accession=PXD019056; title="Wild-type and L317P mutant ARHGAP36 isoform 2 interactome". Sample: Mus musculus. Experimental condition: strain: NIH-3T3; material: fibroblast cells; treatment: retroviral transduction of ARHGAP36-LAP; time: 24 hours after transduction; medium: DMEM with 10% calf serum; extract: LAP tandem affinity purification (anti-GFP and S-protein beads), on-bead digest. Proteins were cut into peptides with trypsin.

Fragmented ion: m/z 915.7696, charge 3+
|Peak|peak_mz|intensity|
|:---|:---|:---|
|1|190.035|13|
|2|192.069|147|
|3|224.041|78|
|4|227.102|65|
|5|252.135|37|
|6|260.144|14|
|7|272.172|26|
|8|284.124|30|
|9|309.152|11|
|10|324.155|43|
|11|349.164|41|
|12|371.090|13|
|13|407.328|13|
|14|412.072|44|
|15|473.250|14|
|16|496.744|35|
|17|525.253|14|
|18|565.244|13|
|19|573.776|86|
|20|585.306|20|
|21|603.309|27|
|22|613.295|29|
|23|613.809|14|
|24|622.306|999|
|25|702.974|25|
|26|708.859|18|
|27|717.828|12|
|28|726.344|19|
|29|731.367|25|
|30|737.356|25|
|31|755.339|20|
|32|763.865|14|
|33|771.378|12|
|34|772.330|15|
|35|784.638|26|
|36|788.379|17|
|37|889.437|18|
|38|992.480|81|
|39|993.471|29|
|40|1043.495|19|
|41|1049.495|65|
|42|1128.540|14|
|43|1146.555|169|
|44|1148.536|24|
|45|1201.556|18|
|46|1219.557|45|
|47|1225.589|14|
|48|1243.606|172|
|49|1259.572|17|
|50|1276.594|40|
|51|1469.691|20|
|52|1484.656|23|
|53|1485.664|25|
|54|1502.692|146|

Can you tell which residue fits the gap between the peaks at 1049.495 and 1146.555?
The peaks are 97.060 apart, matching proline (P) with residue mass 97.053.

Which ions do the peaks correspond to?
y2 272.172, y4 473.250, y6 737.356, y9 992.480, y9++ 496.744, y10 1049.495, y10++ 525.253, y11 1146.555, y11++ 573.776, y12 1243.606, y12++ 622.306, y14 1469.691, y15++ 763.865, y22++ 1128.540, b2 260.144, b5 603.309, b6 731.367, b8 889.437, b11 1219.557, b12 1276.594, b14 1502.692, y12-H2O 1225.589, y12-H2O++ 613.295, y14-H2O++ 726.344, y15-NH3++ 755.339, b5-H2O 585.306, b7-NH3 771.378, b11-H2O 1201.556, b12-NH3 1259.572, b14-H2O 1484.656, b14-NH3 1485.664, internal-PE 227.102, internal-PPG 252.135, internal-GPE 284.124, internal-PEP 324.155

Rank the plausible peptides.
1) MKETIQGTGSWGPEPPGPGTTYSNPR (99%)

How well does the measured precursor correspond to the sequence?
That is an error of +0.2 ppm, since the calculated m/z is 915.7694.

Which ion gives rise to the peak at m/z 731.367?
Peak m/z 731.367 -> b6: the first 6 residues (MKETIQ), charge 1+.

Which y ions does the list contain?
y2, y4, y6, y9, y10, y11, y12, y14, y15 and y22.

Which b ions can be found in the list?
b2, b5, b6, b8, b11, b12 and b14.